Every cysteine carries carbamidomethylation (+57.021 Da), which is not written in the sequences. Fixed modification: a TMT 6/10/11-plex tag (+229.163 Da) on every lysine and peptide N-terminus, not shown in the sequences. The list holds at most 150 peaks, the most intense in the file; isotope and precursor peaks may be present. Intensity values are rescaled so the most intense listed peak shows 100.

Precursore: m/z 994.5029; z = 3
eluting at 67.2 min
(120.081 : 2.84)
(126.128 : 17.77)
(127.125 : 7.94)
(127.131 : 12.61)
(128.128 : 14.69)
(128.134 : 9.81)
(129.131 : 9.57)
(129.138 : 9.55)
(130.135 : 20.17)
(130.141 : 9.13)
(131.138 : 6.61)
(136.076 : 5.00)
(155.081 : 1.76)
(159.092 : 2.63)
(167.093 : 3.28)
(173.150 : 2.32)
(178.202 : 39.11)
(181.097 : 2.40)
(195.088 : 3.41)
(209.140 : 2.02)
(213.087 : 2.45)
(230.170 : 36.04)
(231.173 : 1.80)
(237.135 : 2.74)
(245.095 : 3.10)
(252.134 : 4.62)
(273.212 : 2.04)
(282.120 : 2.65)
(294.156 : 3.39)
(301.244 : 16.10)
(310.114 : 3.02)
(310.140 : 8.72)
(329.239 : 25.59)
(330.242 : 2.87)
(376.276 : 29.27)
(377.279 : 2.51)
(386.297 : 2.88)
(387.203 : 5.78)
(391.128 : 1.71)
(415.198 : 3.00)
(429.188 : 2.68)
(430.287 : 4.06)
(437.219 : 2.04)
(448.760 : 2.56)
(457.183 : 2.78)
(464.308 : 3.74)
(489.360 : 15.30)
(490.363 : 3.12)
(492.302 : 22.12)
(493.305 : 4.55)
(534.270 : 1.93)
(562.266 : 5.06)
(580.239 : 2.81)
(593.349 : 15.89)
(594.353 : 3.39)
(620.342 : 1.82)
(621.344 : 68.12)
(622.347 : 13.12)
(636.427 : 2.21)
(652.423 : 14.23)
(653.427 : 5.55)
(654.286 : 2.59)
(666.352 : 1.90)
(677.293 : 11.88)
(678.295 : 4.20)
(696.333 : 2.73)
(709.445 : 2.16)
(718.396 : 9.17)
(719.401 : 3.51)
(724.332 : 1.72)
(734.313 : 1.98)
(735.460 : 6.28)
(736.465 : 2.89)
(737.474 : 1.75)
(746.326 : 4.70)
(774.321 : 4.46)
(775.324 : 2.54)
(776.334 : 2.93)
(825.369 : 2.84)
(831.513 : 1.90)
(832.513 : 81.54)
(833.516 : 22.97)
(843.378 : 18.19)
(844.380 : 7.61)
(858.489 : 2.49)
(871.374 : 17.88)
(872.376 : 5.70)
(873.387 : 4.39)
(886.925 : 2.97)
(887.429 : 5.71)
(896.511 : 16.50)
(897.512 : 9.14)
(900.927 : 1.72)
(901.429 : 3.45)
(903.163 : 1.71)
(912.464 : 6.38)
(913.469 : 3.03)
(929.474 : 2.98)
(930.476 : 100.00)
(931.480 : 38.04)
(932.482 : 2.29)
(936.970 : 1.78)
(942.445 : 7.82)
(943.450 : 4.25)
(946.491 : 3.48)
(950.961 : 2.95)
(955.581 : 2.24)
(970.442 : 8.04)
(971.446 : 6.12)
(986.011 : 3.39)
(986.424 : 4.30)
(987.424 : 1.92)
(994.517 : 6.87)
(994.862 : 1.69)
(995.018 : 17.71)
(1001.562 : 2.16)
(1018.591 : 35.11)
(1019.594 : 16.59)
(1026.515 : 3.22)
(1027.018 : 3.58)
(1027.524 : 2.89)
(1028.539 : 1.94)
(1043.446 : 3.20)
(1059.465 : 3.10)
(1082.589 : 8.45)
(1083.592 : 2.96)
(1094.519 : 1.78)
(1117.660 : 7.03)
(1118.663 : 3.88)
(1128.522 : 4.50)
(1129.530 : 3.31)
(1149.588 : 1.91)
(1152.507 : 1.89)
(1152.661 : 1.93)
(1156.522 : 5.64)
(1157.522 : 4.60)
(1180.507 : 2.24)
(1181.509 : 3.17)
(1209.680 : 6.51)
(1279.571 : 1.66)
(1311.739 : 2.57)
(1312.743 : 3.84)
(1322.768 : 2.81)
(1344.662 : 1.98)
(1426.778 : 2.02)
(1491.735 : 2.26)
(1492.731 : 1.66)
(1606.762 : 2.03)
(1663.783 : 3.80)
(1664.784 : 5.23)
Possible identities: {"VYEPPDPPGYFDGHVWPM(+15.99)YLK": "high"}
Bond coverage: 15 of 20
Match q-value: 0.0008
Source protein: Nicotinamide riboside kinase 1 (Nmrk1, Q91W63)
Residues: 133-153
Observed mass: 2980.487 Da
Fragment assignments:
930.476: b6
832.513: y5-CH4SO
621.344: b3
931.480: b6 isotope
230.170: intact tag
1018.591: y6-CH4SO
376.276: y1
329.239: b1
833.516: y5-CH4SO isotope
492.302: b2
130.135: reporter ion
126.128: reporter ion
1019.594: y6-CH4SO isotope
896.511: y5
301.244: a1
593.349: a3
489.360: y2
128.128: reporter ion
652.423: y3
622.347: b3 isotope
127.131: reporter ion
677.293: PPGYFD internal
128.134: reporter ion
129.131: reporter ion
129.138: reporter ion
718.396: b4
897.512: y5 isotope
130.141: reporter ion
310.140: PPD internal
1082.589: y6
127.125: reporter ion
1117.660: y7-CH4SO
994.517: y15-CH4SO++
131.138: reporter ion
912.464: b6-H2O
735.460: y4-CH4SO
653.427: y3 isotope
1664.784: b13 isotope
562.266: PPGYF internal
136.076: immonium Y
252.134: PPG internal
493.305: b2 isotope
678.295: PPGYFD internal isotope
1118.663: y7-CH4SO isotope
1312.743: y9-CH4SO isotope
1663.783: b13
464.308: a2
1027.018: y15++ isotope
719.401: b4 isotope
901.429: b14++ isotope
195.088: GH internal
294.156: GHV internal
594.353: a3 isotope
167.093: GH-CO internal
1026.515: y15++
490.363: y2 isotope
245.095: PM(+15.99) internal
913.469: b6-H2O isotope
310.114: DGH internal
415.198: PPGY internal
1083.592: y6 isotope
736.465: y4-CH4SO isotope
1027.524: y15++ 2nd isotope
330.242: b1 isotope
120.081: immonium F
580.239: PGYFD internal
457.183: FDGH internal
237.135: HV internal
159.092: immonium W
1311.739: y9-CH4SO
448.760: y5++
377.279: y1 isotope
213.087: PD internal
932.482: b6 2nd isotope
1491.735: b11
1606.762: b12
209.140: HV-CO internal
1344.662: b10
231.173: intact tag isotope
155.081: PG internal
737.474: y4-CH4SO 2nd isotope
900.927: b14++
1492.731: b11 isotope

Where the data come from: The analysed material came from Mus musculus. Sample conditions: run type: fraction series; material: liver; genotype: Hlcs floxed; time: 24 h fasted; tmt mix: eGFP-injected control and iCre-injected Hlcs liver knockout; fraction: 7. Protein cleavage by trypsin. For these measurements the instrument was Orbitrap Fusion Lumos and fragmentation was done by HCD.